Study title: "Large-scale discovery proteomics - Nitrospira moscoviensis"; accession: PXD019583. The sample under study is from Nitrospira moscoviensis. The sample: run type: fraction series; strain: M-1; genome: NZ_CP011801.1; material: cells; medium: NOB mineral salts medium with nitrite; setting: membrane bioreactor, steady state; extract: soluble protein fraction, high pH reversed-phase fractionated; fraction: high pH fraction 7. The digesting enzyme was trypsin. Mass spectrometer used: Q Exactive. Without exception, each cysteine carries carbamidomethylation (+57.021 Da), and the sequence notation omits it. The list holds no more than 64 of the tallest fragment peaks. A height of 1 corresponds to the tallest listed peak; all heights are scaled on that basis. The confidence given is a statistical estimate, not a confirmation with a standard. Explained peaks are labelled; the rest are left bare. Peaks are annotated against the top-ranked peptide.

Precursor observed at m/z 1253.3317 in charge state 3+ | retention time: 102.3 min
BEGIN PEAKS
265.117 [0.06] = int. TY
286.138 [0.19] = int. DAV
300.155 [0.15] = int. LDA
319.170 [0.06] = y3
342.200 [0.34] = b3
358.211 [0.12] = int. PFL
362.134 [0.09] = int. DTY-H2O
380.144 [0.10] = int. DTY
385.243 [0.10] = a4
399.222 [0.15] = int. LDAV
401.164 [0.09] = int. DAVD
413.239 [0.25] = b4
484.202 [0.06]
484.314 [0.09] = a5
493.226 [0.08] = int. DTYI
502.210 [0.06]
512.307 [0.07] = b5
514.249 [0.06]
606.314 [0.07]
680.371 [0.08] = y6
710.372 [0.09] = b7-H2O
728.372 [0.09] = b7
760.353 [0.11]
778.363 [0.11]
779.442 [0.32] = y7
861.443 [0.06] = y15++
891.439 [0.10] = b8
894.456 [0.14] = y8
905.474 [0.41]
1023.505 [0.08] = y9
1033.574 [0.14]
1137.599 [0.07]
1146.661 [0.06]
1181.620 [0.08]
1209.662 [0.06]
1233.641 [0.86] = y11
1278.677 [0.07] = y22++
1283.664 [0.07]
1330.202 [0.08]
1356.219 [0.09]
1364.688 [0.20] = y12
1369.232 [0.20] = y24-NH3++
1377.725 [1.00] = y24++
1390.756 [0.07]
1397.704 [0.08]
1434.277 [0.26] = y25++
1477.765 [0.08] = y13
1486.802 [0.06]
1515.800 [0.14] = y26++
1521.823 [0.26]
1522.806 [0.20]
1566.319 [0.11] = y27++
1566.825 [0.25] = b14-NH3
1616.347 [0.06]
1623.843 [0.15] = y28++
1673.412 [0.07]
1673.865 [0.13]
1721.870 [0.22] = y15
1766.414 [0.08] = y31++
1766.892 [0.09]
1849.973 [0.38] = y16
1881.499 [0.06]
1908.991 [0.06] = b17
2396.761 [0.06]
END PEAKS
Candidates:
  LLDAVDTYIPTPQRPIDKPFLMPIEDVFTISGR (confidence 99%)
Elemental formula: C173H273N41O50S
Theoretical neutral mass: 3756.9801 Da
Mass error: -1.8 ppm
Explained intensity: 72%
Bond coverage: 19 of 32
Residues whose order the peaks leave open: P10-T11, P12-D17, P19-F20, P23-I24, F28-I30, S31-R33